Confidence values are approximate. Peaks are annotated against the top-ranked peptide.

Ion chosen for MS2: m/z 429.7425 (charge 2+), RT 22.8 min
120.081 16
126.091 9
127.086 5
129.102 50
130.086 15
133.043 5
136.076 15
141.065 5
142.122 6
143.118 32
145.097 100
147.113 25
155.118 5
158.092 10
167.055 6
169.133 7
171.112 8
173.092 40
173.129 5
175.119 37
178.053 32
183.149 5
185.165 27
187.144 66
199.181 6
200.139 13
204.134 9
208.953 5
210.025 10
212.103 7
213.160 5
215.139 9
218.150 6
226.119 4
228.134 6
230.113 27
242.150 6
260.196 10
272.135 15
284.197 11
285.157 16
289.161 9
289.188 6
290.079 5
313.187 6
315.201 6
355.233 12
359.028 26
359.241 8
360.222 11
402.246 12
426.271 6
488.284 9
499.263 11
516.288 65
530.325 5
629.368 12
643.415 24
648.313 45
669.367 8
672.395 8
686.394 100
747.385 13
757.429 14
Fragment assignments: 175.119 y1; 289.161 y2; 402.246 y3; 516.288 y4; 629.368 y5; 686.394 y6; 757.429 y7; 173.092 b2; 230.113 b3; 158.092 y1-NH3; 272.135 y2-NH3; 499.263 y4-NH3; 669.367 y6-NH3; 212.103 b3-H2O; 145.097 a2; 143.118 int(GI-CO); 171.112 int(GI); 200.139 int(IN-CO); 228.134 int(IN); 242.150 int(AGI); 285.157 int(GIN)
ID: TAGININR (prob. 99%)
Mods: none
Monoisotopic mass: 857.4719 Da
Precursor mass error: -1.7 ppm
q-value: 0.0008
Observed mass: 857.470 Da
Order not shown by the fragments: none

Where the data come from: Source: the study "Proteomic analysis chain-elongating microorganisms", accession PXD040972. Recorded for this sample: organism: Clostridium kluyveri-dominated enrichment culture; material: cell pellet; medium: mineral medium. Proteins were cut into peptides with trypsin. MS2 spectra: HCD, acquired on Q Exactive.